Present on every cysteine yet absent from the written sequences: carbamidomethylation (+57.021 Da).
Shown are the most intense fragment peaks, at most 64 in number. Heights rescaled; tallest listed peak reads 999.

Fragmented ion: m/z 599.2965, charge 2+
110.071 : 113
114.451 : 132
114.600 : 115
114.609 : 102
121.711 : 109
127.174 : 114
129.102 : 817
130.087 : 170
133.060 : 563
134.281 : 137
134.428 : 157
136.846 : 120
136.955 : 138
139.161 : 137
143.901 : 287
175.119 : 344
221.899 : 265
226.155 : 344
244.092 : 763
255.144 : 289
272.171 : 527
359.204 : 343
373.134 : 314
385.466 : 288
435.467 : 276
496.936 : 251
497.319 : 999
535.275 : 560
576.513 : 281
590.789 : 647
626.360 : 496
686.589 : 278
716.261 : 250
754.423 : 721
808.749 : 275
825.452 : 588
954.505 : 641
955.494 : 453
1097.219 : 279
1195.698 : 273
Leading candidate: DQEAQEPKPR [0.99]
Modifications: none
Formula: C49H80N16O19
Calculated mass: 1196.5786 Da
Precursor mass error: -0.1 ppm
Matched intensity: 48%
Observed mass: 1196.578 Da
Identified fragments:
175.119: y_1
226.155: internal PK
244.092: b_2
255.144: y_2-NH3
272.171: y_2
373.134: b_3
497.319: y_4
590.789: precursor-NH3 2+
626.360: y_5
754.423: y_6
825.452: y_7
954.505: y_8

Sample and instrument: The sample: run type: standard. Dissociation method: HCD. These are synthetic peptides, not a digest.